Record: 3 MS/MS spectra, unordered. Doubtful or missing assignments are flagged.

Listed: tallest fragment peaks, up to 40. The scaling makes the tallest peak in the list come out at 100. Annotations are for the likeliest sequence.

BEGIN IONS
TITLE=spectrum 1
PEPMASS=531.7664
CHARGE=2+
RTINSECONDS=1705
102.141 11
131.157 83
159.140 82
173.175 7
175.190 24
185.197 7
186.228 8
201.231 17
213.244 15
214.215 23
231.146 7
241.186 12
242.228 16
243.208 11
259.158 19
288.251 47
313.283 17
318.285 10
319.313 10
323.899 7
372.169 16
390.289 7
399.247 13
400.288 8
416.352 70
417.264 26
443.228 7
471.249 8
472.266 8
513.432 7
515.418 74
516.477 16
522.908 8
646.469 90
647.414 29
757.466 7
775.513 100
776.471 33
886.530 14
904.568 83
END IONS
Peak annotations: none
Rank 1: SAEEMVQIR (60%)
Neutral mass: 1061.518 Da

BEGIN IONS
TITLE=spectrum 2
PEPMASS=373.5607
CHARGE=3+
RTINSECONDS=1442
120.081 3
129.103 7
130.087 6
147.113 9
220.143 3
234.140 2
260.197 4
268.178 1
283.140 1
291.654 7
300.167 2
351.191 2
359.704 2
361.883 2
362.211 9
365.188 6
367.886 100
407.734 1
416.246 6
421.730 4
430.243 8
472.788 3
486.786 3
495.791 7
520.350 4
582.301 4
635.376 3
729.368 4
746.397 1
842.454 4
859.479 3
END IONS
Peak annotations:
- 147.113: y1
- 260.197: y2
- 520.350: y4
- 635.376: y5
- 495.791: y8^2
- 300.167: b5^2
- 746.397: b6
- 859.479: b7
- 430.243: b7^2
- 486.786: b8^2
- 129.103: y1-H2O
- 130.087: y1-NH3
- 268.178: b2-NH3
- 234.140: b4-NH3^2
- 582.301: b5-NH3
- 291.654: b5-NH3^2
- 729.368: b6-NH3
- 365.188: b6-NH3^2
- 842.454: b7-NH3
- 421.730: b7-NH3^2
- 367.886: parent-NH3^3
- 120.081: imm F
Rank 1: KRAQDFLLK (99%)
Monoisotopic mass: 1117.6608 Da; Precursor mass error: -0.5 ppm; Neutral mass: 1117.660 Da; Residues whose order the peaks leave open: R2-Q4

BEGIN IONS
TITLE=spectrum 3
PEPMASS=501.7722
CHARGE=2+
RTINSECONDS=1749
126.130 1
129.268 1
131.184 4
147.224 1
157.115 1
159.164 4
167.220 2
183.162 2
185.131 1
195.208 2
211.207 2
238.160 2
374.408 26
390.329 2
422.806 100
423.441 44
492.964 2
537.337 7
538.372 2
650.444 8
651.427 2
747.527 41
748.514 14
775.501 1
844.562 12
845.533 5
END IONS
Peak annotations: none
Rank 1: ASPPLFQSR (60%)
Neutral mass: 1001.530 Da

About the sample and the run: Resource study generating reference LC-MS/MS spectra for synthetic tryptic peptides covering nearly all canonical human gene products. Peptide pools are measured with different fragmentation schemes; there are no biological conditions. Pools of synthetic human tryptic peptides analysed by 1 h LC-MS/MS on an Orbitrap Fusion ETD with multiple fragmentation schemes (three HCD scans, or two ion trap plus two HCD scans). Note that fragmentation was by HCD. The sample consists of synthetic peptides.